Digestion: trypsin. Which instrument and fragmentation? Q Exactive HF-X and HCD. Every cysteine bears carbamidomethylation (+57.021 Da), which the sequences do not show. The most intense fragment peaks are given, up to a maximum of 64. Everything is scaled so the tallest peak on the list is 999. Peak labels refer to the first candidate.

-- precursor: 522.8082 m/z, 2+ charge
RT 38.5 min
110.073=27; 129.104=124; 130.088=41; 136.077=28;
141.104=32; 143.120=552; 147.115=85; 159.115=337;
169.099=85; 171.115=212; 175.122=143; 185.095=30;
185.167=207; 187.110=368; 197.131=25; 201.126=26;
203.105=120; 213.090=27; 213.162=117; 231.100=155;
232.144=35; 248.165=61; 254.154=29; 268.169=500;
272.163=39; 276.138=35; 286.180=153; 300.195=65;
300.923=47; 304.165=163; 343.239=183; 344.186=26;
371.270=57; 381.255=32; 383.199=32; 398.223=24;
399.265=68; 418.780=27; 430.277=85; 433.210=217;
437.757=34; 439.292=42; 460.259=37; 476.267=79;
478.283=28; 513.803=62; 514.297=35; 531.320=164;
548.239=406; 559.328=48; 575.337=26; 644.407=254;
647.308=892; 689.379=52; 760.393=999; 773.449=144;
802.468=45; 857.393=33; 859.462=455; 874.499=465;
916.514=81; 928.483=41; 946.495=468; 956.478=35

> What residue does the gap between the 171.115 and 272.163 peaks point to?
Observed 101.048, residue mass 101.048, matched to threonine (T).

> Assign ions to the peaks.
129.104 y1-H2O | 130.088 y1-NH3 | 143.120 a2 | 147.115 y1 | 171.115 b2 | 254.154 b3-H2O | 272.163 b3 | 343.239 y3 | 344.186 TEL internal | 383.199 b4-H2O | 430.277 y4 | 437.757 y8++ | 478.283 y9-H2O++ | 513.803 precursor-H2O++ | 514.297 b5 | 531.320 y5 | 644.407 y6 | 773.449 y7 | 874.499 y8

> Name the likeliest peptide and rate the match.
{"AVTELTSPVK": "99%"}
Further peaks fit a co-eluting peptide: VSVLVDEER (2+), giving 175.122 y1 | 187.110 b2 | 286.180 b3 | 304.165 y2 | 399.265 b4 | 433.210 y3 | 548.239 y4 | 647.308 y5 | 760.393 y6 | 859.462 y7 | 946.495 y8